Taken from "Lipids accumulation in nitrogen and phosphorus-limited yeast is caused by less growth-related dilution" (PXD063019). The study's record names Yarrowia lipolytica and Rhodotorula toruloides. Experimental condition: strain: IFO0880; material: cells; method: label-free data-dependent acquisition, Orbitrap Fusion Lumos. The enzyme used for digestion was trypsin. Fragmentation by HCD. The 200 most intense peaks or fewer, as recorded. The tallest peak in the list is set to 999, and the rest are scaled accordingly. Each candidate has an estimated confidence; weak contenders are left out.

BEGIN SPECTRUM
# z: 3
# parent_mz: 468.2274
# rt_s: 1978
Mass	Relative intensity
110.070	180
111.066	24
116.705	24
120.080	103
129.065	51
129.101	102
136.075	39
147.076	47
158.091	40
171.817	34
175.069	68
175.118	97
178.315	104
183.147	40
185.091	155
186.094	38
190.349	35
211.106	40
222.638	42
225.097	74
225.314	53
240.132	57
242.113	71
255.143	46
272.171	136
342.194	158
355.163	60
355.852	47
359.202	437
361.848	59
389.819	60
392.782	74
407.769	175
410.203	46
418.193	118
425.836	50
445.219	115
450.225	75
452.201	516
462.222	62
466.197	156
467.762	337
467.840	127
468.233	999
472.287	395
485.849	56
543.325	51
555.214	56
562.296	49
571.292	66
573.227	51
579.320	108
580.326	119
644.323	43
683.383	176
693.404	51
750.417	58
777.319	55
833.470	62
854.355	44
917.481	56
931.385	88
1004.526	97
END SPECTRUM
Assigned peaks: y1 = 175.118, y2 = 272.171, y3 = 359.202, y4 = 472.287, y5 = 543.325, y7 = 683.383, y7²⁺ = 342.194, y9 = 917.481, y10 = 1004.526, y11²⁺ = 571.292, y12³⁺ = 410.203, b2 = 175.069, b6 = 573.227, b8 = 777.319, b10 = 931.385, b10²⁺ = 466.197, y1-NH3 = 158.091, y2-NH3 = 255.143, b6-H2O = 555.214, a2 = 147.076, parent-H2O³⁺ = 462.222, internal SP = 185.091, internal SH = 225.097, H immonium = 110.070, F immonium = 120.080, internal SP M+1 = 186.094
Leading candidate: SSSHSSFGT[Dehydrated]ALSPR [90%]
Modifications: dehydration on T9
Molecular formula: C59H91N19O21
Calculated monoisotopic mass: 1401.6637 Da
Precursor mass error: -2.4 ppm
Matched intensity: 42%